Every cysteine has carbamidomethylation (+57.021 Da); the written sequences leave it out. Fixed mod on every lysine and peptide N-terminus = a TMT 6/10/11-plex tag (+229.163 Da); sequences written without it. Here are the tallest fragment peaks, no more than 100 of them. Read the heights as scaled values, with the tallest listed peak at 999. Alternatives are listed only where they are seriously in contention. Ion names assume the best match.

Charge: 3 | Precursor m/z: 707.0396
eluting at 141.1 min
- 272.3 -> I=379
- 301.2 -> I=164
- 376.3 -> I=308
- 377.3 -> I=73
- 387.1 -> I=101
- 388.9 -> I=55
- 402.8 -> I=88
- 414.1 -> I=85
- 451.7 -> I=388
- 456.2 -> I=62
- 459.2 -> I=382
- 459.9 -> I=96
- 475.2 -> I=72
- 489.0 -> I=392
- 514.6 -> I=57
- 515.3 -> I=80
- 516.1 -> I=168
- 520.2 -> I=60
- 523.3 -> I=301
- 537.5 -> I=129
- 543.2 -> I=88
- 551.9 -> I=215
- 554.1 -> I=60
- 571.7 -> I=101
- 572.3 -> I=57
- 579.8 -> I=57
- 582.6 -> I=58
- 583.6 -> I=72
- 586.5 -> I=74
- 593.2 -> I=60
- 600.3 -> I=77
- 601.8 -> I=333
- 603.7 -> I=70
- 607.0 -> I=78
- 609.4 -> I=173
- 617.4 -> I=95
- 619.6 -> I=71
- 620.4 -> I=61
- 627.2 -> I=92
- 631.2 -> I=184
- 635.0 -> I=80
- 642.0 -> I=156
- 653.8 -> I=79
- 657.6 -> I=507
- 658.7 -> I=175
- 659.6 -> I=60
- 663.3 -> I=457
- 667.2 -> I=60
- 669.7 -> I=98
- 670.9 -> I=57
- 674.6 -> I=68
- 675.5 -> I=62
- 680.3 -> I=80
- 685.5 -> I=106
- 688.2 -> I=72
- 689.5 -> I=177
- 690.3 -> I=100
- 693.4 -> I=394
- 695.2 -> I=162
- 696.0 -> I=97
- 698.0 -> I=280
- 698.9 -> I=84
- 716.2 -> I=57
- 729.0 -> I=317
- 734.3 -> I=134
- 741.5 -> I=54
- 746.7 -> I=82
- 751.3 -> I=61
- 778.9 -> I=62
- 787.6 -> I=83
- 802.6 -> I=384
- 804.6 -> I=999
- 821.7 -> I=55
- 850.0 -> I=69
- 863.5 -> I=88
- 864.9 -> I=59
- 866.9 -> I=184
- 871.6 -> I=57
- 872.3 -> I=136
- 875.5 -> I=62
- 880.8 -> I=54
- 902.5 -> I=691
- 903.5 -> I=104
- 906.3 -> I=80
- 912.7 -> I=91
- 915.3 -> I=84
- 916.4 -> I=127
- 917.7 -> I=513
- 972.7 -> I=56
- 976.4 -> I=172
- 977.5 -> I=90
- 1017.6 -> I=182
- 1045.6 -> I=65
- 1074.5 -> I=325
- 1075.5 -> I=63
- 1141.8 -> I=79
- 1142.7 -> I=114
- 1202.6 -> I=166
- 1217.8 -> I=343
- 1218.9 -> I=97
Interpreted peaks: 272.3: y2; 387.1: y3; 516.1: y4; 663.3: y5; 734.3: y6; 902.5: y8; 451.7: y8^2; 1017.6: y9; 1074.5: y10; 1202.6: y11; 601.8: y11^2; 657.6: b4; 804.6: b5; 917.7: b6; 1045.6: b7; 551.9: b8^2; 1217.8: b9; 609.4: b9^2; 693.4: b11^2; 729.0: b12^2; 802.6: b13^2; 866.9: b14^2; 787.6: b5-NH3 or y7-H2O; 903.5: y8 iso1; 1075.5: y10 iso1; 1218.9: b9 iso1
Likeliest peptide: LLSNFIQGDPAAFEDPR, probability 99%
Formula: C93[13C]4H148N23[15N]O29 | Calculated monoisotopic mass: 2118.0949 Da | Error: +1.0 ppm | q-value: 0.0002 | Order taken from the database: L1-N4, P10-A11, P16-R17

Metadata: Origin (species): Paratrimastix pyriformis. Sample conditions: material: cells; tmt channels: differential centrifugation subcellular fractions (LOPIT). The protease here was trypsin. The peptide ions were fragmented by CID; the mass spectrometer was Orbitrap Fusion. Fragments were measured at unit resolution, so match them within 0.5 m/z.